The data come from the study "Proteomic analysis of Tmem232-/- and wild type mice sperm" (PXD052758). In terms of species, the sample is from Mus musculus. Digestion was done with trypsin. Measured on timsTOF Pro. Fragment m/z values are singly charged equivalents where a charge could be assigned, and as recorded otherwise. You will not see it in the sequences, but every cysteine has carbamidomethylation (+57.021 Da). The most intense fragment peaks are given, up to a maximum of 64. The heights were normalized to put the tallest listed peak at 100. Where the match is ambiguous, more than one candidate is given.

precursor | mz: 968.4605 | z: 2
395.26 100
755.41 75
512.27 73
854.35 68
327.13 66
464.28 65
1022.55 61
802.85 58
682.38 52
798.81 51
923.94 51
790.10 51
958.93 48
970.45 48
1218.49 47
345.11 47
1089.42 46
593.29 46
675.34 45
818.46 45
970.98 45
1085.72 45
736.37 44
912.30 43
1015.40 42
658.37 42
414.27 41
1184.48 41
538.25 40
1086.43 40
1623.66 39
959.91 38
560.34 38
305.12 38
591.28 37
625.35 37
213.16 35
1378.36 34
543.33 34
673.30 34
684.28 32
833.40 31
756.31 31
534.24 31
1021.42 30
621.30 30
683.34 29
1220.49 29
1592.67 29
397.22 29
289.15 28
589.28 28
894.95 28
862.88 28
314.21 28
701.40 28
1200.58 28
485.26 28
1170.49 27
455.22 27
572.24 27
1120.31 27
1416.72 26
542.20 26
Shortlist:
1. VITVFSASNYYEEGSNR - 90%
Mods: none
Chemical formula: C85H126N22O30
Theoretical neutral mass: 1934.9010 Da
Explained intensity: 17%
Bonds covered: 6 of 16
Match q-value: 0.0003
Measured neutral mass: 1934.906 Da
Stretches of unproven order: V1-I2, V4-F5, S6-A7, S8-Y10, Y11-S15, N16-R17
Marked peaks: b4-H2O at 395.26, y7 at 854.35, y14-H2O^2 at 802.85, y10 at 1218.49, b5 at 560.34, b2 at 213.16, y6-H2O at 673.30, y2 at 289.15, b3 at 314.21